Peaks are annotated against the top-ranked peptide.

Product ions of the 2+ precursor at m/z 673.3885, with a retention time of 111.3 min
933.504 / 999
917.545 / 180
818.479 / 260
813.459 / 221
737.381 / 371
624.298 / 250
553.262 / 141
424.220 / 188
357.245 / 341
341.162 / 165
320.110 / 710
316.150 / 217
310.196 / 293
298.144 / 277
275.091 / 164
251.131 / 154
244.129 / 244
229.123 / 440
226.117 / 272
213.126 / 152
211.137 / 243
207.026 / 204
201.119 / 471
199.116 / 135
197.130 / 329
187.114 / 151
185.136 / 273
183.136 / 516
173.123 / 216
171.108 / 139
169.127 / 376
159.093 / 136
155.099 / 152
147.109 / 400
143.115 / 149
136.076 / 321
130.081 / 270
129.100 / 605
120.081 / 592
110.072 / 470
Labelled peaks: 357.245 is y3 | 818.479 is y7 | 917.545 is y8 | 229.123 is b2 | 316.150 is b3 | 298.144 is b3-H2O | 136.076 is imm. Y
Rank 1: LDSLVALNYPIK
Match confidence: 90%
Modified residues: none; Chemical formula: C63H104N14O18; Precursor error: -2.1 ppm; Explained intensity: 17%; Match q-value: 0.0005; Precursor neutral mass: 1344.762 Da; Residues the ladder does not order: L1-D2, A6-Y9, P10-K12

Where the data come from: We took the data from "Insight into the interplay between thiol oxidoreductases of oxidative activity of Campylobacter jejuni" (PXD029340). The specimen is from Campylobacter jejuni subsp. jejuni 81116. Experimental condition: strain: 81116; genome: CP000814; material: cells; extract: periplasmic proteins (osmotic shock, TCA precipitation); medium: BHI with 5% fetal bovine serum; time: 16-18 h; setting: microaerobic, 37 °C. Digestion was done with trypsin. Spectra from Q Exactive.